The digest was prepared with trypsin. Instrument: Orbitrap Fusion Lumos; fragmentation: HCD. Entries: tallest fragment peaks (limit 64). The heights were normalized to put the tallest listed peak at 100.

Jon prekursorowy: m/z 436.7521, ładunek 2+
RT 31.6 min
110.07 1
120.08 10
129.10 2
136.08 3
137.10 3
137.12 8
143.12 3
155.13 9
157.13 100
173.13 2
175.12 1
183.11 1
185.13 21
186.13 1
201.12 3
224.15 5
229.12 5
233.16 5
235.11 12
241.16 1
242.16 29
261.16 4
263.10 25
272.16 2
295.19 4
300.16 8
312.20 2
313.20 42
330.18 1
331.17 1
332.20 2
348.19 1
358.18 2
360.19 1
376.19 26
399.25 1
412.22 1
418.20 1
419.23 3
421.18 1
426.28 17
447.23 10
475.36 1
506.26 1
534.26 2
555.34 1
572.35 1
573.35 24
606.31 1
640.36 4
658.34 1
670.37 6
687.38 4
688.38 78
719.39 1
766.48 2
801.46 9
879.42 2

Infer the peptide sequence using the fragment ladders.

Converting the precursor at m/z 436.7521 (2+) to neutral mass gives 871.490 Da.

y ions, from the C-terminus, starting at water plus a proton (19.018):
y1 155.13: +136.11 = K(+8.01)
y2 242.16: +87.03 = S
y3 313.20: +71.04 = A
y4 426.28: +113.08 = L/I
y5 573.35: +147.07 = F
y6 688.38: +115.03 = D
y7 801.46: +113.08 = L/I
Step from the final y ion to the whole peptide (MH+): 71.04 = A

Stepping through the b ions from the N-terminus, beginning from a proton (1.007):
b2 185.13: +184.12 = a gap consistent with A + L/I
b3 300.16: +115.03 = D
b4 447.23: +147.07 = F

So the match is ALDFIASK[Label:13C(6)15N(2)], and its mass works out to 871.489 Da. Telling L from I takes more than these masses.

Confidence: 0.99
Peak assignments:
y_1 +K[Label:13C(6)15N(2)]	155.13
y_2 +S	242.16
y_3 +A	313.20
y_4 +I	426.28
y_5 +F	573.35
y_6 +D	688.38
y_7 +L	801.46
b_2 +AL	185.13
b_3 +D	300.16
b_4 +F	447.23
y_1-18	137.12
y_2-18	224.15
y_3-18	295.19
y_5-18	555.34
y_6-18	670.37
a_2	157.13
a_3	272.16
a_4	419.23
internal LD-28	201.12
internal LD	229.12
internal FI-28	233.16
internal DF-28	235.11
internal FI	261.16
internal DF	263.10
internal FIA	332.20
internal LDF	376.19
imm. F	120.08